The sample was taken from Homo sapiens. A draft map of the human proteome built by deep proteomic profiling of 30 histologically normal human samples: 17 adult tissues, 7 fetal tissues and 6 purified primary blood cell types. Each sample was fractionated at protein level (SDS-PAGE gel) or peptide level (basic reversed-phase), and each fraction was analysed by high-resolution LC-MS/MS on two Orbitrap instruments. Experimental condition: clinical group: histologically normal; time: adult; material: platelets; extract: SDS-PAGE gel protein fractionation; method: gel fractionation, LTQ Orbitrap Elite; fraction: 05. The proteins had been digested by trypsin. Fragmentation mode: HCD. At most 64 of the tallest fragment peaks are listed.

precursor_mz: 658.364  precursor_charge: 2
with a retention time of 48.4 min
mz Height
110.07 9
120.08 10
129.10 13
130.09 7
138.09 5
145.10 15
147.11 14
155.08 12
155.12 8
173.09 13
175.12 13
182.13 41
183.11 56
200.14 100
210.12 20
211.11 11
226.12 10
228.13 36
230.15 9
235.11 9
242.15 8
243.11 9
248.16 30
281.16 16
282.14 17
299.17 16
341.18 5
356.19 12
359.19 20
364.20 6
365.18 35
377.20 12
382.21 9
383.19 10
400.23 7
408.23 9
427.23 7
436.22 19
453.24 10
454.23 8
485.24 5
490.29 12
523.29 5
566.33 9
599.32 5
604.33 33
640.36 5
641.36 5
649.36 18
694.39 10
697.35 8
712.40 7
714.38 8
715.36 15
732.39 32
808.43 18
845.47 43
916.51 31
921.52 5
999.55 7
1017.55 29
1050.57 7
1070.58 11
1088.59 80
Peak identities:
147.11: y1 +K
248.16: y2 +T
377.20: y3 +Q(deam)
490.29: y4 +L
604.33: y5 +N
732.39: y6 +Q
845.47: y7 +L
916.51: y8 +A
1017.55: y9 +T
1088.59: y10 +A
228.13: b2 +QV
299.17: b3 +A
712.40: b7
129.10: y1-H2O
130.09: y1-NH3
230.15: y2-H2O
359.19: y3-H2O
714.38: y6-H2O
715.36: y6-NH3
999.55: y9-H2O
1070.58: y10-H2O
210.12: b2-H2O
211.11: b2-NH3
281.16: b3-H2O
282.14: b3-NH3
382.21: b4-H2O
383.19: b4-NH3
453.24: b5-H2O
454.23: b5-NH3
566.33: b6-H2O
694.39: b7-H2O
808.43: b8-H2O
921.52: b9-H2O
200.14: a2
649.36: precursor-H2O++
145.10: int(AT-CO)
155.08: int(AT-H2O)
173.09: int(AT)
242.15: int(LQ)
243.11: int(QN)
356.19: int(LQN)
427.23: int(ALQN)
485.24: int(QNLQ(deam))
Best hit: QVATALQNLQ(deam)TK [99%]
Intensity explained: 74%
Backbone bonds with an ion: 10 of 11
Protein match: Vinculin (VCL, P18206)
Position in protein: 465-476
Taxon: Homo sapiens
Neutral mass: 1314.713 Da
Residues the ladder does not order: Q1-V2